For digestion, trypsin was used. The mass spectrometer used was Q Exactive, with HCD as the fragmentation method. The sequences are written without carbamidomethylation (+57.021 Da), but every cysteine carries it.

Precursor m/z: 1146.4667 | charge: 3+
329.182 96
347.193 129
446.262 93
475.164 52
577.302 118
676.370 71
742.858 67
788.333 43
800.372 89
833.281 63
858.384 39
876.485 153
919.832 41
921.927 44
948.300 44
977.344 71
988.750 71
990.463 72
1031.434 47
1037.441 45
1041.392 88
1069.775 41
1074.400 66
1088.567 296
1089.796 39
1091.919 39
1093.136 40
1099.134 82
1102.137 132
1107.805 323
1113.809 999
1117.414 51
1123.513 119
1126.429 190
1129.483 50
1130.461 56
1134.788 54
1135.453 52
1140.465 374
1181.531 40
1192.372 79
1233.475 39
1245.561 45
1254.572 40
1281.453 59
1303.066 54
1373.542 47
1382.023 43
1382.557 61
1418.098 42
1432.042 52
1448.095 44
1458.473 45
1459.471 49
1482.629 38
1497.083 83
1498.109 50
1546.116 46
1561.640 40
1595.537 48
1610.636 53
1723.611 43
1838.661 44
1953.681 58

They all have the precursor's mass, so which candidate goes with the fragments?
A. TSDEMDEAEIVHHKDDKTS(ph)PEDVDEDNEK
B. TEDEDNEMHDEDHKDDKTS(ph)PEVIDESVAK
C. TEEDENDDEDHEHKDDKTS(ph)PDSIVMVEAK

C.

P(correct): 98%
What each peak is: 329.18 = y3-H2O, 347.19 = y3, 446.26 = y4, 475.16 = b4, 577.30 = y5, 676.37 = y6, 742.86 = y13^2+, 800.37 = y14^2+, 833.28 = b7, 876.49 = y8, 919.83 = b15^2+, 921.93 = y16^2+, 948.30 = b8, 977.34 = b16^2+, 990.46 = y17^2+, 1041.39 = b17^2+, 1069.78 = y27^3+, 1088.57 = y10, 1091.92 = b18^2+, 1113.81 = p-H3PO4^3+, 1123.51 = y19^2+, 1126.43 = b19-H3PO4^2+, 1140.47 = p-H2O^3+, 1192.37 = b10, 1245.56 = y21^2+, 1281.45 = b21^2+, 1303.07 = y22^2+, 1458.47 = b12, 1459.47 = b12 isotope, 1546.12 = b26^2+, 1561.64 = b27-H3PO4^2+, 1595.54 = b13, 1610.64 = b27^2+, 1723.61 = b14, 1838.66 = b15, 1953.68 = b16